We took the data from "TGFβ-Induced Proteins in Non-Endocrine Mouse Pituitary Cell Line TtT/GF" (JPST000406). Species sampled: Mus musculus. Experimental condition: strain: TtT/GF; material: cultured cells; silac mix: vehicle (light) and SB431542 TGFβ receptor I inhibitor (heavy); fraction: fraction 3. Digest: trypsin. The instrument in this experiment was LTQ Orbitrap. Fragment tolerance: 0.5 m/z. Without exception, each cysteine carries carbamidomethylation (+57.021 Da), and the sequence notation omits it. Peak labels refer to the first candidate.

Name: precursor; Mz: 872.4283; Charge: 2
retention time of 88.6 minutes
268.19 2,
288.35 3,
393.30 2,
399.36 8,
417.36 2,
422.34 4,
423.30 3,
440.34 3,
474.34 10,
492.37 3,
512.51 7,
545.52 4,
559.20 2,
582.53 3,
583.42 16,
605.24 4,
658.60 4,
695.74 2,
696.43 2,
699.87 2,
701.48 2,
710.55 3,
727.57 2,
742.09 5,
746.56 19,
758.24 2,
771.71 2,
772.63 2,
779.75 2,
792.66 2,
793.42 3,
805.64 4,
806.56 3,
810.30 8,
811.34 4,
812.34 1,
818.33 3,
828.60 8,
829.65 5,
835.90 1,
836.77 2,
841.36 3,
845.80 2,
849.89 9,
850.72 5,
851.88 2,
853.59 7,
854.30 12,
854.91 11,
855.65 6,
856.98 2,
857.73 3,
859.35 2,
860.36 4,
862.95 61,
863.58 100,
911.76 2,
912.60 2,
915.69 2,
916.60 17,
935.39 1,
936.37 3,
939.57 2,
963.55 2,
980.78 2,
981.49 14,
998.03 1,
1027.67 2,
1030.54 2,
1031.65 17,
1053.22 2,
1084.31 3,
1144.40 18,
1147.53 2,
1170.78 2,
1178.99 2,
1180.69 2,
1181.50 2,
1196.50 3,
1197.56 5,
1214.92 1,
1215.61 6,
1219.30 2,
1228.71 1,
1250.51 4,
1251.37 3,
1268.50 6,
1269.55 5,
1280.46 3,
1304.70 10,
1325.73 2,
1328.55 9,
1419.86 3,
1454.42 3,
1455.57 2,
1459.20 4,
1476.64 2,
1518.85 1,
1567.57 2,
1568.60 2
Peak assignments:
- 399.36: y3
- 512.51: y4
- 746.56: y6
- 916.60: y8
- 1031.65: y9
- 1304.70: y11
- 1419.86: y12
- 710.55: y12++
- 440.34: b4
- 828.60: b7
- 422.34: b4-H2O
- 582.53: b5-H2O
- 696.43: b6-NH3
- 981.49: b9-NH3
- 1215.61: b11-NH3
- 1328.55: b12-NH3
- 583.42: y5 or b5-NH3
- 1144.40: y10 or b10-NH3
- 863.58: p-H2O++
- 829.65: b7 isotope
Best match: QPVDCLDGLYALMSR(+6) (firm)
Formula: C68[13C]6H120N20O24S2
Theoretical neutral mass: 1742.8427 Da
Explained intensity: 47%
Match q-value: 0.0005
Species: Mus musculus
Observed mass: 1742.842 Da
Order not fixed by the main ion series: Q1-V3, C5-L6, G8-L9, Y10-A11, M13-R15